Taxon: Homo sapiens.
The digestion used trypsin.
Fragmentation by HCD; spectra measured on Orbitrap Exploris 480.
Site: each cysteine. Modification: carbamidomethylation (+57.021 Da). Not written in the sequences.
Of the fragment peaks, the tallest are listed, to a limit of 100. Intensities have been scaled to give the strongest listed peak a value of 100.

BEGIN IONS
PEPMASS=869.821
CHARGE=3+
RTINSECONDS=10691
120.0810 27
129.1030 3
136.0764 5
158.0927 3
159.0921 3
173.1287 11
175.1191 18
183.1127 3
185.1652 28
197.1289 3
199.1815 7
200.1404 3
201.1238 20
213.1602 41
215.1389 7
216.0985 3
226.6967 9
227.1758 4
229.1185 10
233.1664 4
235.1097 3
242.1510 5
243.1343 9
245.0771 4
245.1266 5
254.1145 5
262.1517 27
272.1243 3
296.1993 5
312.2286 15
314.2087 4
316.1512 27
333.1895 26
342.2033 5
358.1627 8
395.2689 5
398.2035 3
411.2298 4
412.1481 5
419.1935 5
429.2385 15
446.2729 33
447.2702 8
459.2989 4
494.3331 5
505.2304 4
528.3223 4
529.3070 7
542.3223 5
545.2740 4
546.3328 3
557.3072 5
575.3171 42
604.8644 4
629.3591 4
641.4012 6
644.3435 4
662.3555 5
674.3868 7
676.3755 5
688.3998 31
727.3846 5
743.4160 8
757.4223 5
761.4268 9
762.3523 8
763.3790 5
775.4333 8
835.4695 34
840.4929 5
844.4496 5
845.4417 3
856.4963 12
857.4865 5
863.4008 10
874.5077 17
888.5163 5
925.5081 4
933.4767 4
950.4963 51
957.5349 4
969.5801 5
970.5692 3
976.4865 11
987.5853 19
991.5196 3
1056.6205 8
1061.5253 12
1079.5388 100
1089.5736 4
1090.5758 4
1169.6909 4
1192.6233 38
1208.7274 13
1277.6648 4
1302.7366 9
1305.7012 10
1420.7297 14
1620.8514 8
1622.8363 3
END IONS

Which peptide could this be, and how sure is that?
VLVFSQSLISLDLIEDFLELASR, probability 0.90

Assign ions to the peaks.
mz,ion
175.1191,y_1
262.1517,y_2
333.1895,y_3
446.2729,y_4
575.3171,y_5
688.3998,y_6
835.4695,y_7
950.4963,y_8
1079.5388,y_9
1192.6233,y_10
1305.7012,y_11
1420.7297,y_12
1620.8514,y_14
213.1602,b_2
312.2286,b_3
459.2989,b_4
546.3328,b_5
674.3868,b_6
761.4268,b_7
874.5077,b_8
987.5853,b_9
1302.7366,b_12
158.0927,y_1-NH3
245.1266,y_2-NH3
557.3072,y_5-H2O
933.4767,y_8-NH3
1061.5253,y_9-H2O
528.3223,b_5-H2O
743.4160,b_7-H2O
856.4963,b_8-H2O
857.4865,b_8-NH3
969.5801,b_9-H2O
970.5692,b_9-NH3
1056.6205,b_10-H2O
1169.6909,b_11-H2O
185.1652,a_2
173.1287,internal-SL-CO
183.1127,internal-SL-H2O
199.1815,internal-LI-CO
201.1238,internal-SL
215.1389,internal-IE-CO
216.0985,internal-SQ
227.1758,internal-LI
229.1185,internal-LD
235.1097,internal-FS
243.1343,internal-IE
245.0771,internal-ED
296.1993,internal-SLI-H2O
314.2087,internal-SLI
316.1512,internal-SLD
342.2033,internal-LDL
358.1627,internal-IED
429.2385,internal-ISLD
505.2304,internal-IEDF
120.0810,F immonium

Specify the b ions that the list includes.
b2, b3, b4, b5, b6, b7, b8, b9 and b12.

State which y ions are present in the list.
y1, y2, y3, y4, y5, y6, y7, y8, y9, y10, y11, y12 and y14.

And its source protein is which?
Transcriptional regulator ATRX (ATRX, P46100), residues 2037 to 2059.